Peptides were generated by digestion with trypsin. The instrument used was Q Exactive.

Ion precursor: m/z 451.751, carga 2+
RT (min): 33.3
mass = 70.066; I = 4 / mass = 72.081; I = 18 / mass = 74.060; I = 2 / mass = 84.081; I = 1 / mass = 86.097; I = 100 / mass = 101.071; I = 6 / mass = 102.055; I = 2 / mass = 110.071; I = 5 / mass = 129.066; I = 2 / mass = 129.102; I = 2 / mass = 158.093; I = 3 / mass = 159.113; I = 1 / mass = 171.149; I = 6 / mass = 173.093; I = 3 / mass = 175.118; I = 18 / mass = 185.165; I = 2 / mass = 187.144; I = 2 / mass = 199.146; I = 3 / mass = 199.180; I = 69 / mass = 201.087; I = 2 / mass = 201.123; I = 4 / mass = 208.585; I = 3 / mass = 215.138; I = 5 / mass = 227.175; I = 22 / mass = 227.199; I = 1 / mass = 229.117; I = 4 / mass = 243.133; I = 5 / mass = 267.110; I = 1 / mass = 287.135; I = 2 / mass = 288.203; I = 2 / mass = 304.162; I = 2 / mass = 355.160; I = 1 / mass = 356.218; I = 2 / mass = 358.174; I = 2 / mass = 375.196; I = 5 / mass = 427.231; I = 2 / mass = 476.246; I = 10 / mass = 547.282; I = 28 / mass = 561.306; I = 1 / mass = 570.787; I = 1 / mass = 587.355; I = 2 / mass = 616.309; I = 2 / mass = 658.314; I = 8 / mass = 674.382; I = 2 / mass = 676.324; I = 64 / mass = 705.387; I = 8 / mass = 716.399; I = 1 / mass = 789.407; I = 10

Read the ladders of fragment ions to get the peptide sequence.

Precursor m/z = 451.751, charge = 2+, neutral mass = 901.487 Da.

y-ion series, C-terminus onward, starting at 19.018 (water plus a proton):
y1 175.118: +156.100 = R
y2 304.162: +129.044 = E
y3 375.196: +71.034 = A
y4 476.246: +101.050 = T
y5 547.282: +71.036 = A
y6 676.324: +129.042 = E
y7 789.407: +113.083 = L/I
Intact peptide (MH+) less the final y ion: 113.09 = L/I

From the N-terminus, the b series, with one proton (1.007) as its origin:
b2 227.175: +226.168 = tentatively L/I + L/I
b3 356.218: +129.043 = E

The matched peptide is LLEATAER, calculated mass 901.487 Da. The steps do not tell L from I, so the letters chosen there are not shown by the ladders.

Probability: 99%
Peak assignments: 74.060 = immonium T; 86.097 = immonium L/I; 102.055 = immonium E; 158.093 = y1-NH3; 173.093 = int. AT; 175.118 = y1; 199.180 = a2; 201.087 = int. EA; 215.138 = int. LE-CO; 227.175 = b2; 243.133 = int. LE; 287.135 = y2-NH3; 304.162 = y2; 356.218 = b3; 358.174 = y3-NH3; 375.196 = y3; 476.246 = y4; 547.282 = y5; 658.314 = y6-H2O; 676.324 = y6; 789.407 = y7